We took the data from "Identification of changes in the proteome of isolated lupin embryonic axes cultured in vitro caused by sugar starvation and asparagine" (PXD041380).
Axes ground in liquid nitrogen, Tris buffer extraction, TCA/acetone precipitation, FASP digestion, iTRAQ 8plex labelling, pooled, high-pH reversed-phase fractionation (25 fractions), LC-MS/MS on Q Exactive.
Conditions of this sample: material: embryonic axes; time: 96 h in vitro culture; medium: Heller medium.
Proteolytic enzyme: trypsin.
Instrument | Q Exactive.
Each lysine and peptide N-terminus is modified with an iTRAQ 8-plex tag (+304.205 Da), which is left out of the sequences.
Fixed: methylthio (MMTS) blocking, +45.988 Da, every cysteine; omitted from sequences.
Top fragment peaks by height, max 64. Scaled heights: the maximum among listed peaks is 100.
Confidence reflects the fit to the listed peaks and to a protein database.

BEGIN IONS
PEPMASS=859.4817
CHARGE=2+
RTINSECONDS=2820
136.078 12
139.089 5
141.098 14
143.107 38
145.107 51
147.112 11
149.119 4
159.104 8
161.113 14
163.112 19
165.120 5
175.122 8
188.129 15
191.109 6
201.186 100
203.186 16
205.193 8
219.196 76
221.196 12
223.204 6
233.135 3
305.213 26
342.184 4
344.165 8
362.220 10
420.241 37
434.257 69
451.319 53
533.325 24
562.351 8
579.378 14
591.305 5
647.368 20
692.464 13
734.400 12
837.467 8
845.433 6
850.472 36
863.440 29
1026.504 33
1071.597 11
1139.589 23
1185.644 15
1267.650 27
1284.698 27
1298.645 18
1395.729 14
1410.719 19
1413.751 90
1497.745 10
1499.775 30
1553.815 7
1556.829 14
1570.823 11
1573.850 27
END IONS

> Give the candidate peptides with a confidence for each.
#1 EVNSEYLQK (confident)

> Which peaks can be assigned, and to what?
b1 434.257, y1 451.319, prec-H2O 2+ 850.472, b6 1026.504, b5 863.440, b8 1267.650, tag ion 305.213, b2 533.325, b7 1139.589, b3 647.368, y7 1185.644, y2 579.378, y3 692.464, immonium Y 136.078, b4 734.400, y6 1071.597, y2-NH3 562.351, b5-H2O 845.433

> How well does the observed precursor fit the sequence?
m/z calculated: 859.4827. Resulting error: -1.1 ppm.

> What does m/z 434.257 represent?
Identity of m/z 434.257: b1 - the first residue (E), charge 1+.

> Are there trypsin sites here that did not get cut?
No missed cleavages.